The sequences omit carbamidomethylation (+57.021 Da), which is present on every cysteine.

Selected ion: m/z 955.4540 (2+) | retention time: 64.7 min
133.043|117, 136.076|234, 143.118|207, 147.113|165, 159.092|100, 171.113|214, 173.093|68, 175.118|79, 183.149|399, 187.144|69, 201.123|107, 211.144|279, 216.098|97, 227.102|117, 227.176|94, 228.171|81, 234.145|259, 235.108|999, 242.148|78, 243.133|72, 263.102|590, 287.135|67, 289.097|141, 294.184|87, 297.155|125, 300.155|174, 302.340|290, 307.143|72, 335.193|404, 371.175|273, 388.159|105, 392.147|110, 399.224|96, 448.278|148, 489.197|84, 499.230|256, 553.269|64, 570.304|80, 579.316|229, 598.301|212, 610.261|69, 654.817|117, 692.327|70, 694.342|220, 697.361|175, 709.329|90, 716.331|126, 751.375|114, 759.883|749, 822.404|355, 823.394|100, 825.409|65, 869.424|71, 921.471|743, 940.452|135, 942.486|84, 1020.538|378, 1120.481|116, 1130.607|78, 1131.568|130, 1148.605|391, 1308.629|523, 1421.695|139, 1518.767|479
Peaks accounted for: 147.113: y1 +K, 234.145: y2 +S, 335.193: y3 +T, 448.278: y4 +L, 579.316: y5 +M, 694.342: y6 +D, 822.404: y7 +Q, 921.471: y8 +V, 1020.538: y9 +V, 1148.605: y10 +Q, 1308.629: y11 +C, 654.817: y11++, 1518.767: y13 +PL, 759.883: y13++, 263.102: b2 +DF, 392.147: b3 +E, 489.197: b4 +P, 1131.568: y10-NH3, 751.375: y13-NH3++, 235.108: a2, 183.149: int(PL-CO), 211.144: int(PL), 227.102: int(EP), 289.097: int(CQ), 371.175: int(PLC), 499.230: int(PLCQ), 598.301: int(PLCQV), 133.043: Imm-C(cam)
Top candidate: DFEPLCQVVQDMLTSK - 0.99
Elemental formula: C82H132N20O28S2; Calculated mass: 1908.8961 Da; Precursor mass error: -1.4 ppm; Share of listed intensity explained: 69%; Neutral mass: 1908.893 Da; Order not fixed by the main ion series: D1-F2

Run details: Taxonomy: Giardia duodenalis assemblage B. Sample details: strain: WBC6; material: trophozoites; genotype: wild type (untransfected); medium: modified TYI-S-33. The sample was digested using trypsin. MS2 spectra: HCD, acquired on Q Exactive HF.